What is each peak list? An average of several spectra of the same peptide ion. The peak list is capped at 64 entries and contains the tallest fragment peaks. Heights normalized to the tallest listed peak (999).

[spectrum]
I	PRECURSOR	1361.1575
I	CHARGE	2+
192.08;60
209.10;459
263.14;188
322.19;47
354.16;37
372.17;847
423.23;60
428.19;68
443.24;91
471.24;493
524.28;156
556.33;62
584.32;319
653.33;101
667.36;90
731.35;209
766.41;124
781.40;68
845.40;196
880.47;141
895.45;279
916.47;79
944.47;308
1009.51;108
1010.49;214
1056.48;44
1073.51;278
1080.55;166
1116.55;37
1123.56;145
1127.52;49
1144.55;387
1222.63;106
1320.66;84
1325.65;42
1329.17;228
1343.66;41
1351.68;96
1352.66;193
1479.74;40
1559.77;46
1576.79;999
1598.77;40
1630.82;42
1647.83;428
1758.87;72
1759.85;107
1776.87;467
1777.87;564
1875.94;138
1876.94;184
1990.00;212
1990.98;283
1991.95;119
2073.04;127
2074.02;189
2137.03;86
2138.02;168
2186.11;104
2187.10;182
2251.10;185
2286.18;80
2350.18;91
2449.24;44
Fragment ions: y2+ +FR at 322.19 | y3+ +T at 423.23 | y4+ +T at 524.28 | y5+ +E at 653.33 | y6+ +L at 766.41 | y7+ +E at 895.45 | y8+ +D at 1010.49 | y9+ +I at 1123.56 | y10+ +V at 1222.63 | y11+ +E at 1351.68 | y12+ +Q at 1479.74 | y13+ +P at 1576.79 | y14+ +A at 1647.83 | y15+ +E at 1776.87 | y16+ +V at 1875.94 | y17+ +N[+0.9840] at 1990.98 | y18+ +M[+15.9949] at 2138.02 | y19+ +L at 2251.10 | y20+ +V at 2350.18 | y22++ +HY at 1325.65 | b2+ +AH at 209.10 | b3+ +Y at 372.17 | b4+ +V at 471.24 | b5+ +L at 584.32 | b6+ +M[+15.9949] at 731.35 | y13-NH3+ at 1559.77 | y15-H2O+ at 1758.87 | y15-NH3+ at 1759.85 | y18-CH4SO+ at 2074.02 | y19-CH4SO+ at 2187.10 | y20-CH4SO+ at 2286.18 | y21-CH4SO+ at 2449.24 | b3-H2O+ at 354.16 | b6-CH4SO+ at 667.36 | b9-H2O+ at 1056.48 | b10-H2O+ at 1127.52 | a4+ at 443.24 | a5+ at 556.33 | precursor-CH4SO++ at 1329.17 | int. YV at 263.14 | y15+ isotope at 1777.87 | y16+ isotope at 1876.94 | y17+ isotope at 1991.95
Top candidate: AHYVLM[+15.9949]N[+0.9840]VEAPQEVIDELETTFR
Match probability: 0.95
Alternatives: none
Modified residues: oxidation on M6 and deamidation on N7 | Elemental formula: C120H185N29O41S | Theoretical neutral mass: 2720.3003 Da | Taxon: Escherichia coli

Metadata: Sampled organism(s): Escherichia coli. Peptide fragmentation: HCD.